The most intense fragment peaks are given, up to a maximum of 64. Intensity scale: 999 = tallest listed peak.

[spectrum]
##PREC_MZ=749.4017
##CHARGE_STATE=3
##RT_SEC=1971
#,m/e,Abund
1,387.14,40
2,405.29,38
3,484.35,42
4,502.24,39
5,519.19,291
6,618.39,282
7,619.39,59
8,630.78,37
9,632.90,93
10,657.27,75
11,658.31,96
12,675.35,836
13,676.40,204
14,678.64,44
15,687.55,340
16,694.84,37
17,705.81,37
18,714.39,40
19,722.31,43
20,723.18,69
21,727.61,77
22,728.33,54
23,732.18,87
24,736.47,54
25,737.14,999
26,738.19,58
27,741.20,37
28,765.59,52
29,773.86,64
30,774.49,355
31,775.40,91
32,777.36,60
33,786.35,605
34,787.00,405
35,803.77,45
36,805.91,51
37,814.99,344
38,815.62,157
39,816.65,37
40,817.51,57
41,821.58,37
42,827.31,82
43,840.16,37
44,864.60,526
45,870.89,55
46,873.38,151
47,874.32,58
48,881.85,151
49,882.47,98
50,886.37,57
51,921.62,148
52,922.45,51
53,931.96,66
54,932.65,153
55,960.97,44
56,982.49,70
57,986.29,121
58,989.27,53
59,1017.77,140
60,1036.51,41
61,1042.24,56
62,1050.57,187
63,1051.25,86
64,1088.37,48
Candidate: VIISAPSKDAPMYVVGVNEEK
Conf.: 99%
Modifications: none | Formula: C100H164N24O32S | Theoretical neutral mass: 2245.1664 Da | Explained intensity: 71% | Bonds covered: 13 of 20 | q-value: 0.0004 | Organism: Schizosaccharomyces pombe | Order taken from the database: V1-I2, S4-A5, P6-A10, P11-M12
Fragment assignments: 405.29: y3, 484.35: b5, 502.24: y4-NH3, 519.19: y4, 618.39: y5, 619.39: y5 13C, 632.90: y11++, 658.31: y6-NH3, 675.35: y6, 676.40: y6 13C, 687.55: b13++, 737.14: b14++, 774.49: y7, 775.40: y7 13C, 786.35: b15++, 814.99: b16++, 864.60: b17++, 873.38: y8, 874.32: y8 13C, 881.85: y16++, 921.62: b18++, 960.97: y18++, 982.49: b10, 986.29: b19++, 1017.77: y19++, 1036.51: y9, 1050.57: b20++

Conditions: Material from Schizosaccharomyces pombe was analysed. Sample details: treatment: mock pull-down. Digested with trypsin. The experiment used LTQ Orbitrap as its mass spectrometer. Fragments were measured at unit resolution, so match them within 0.5 m/z.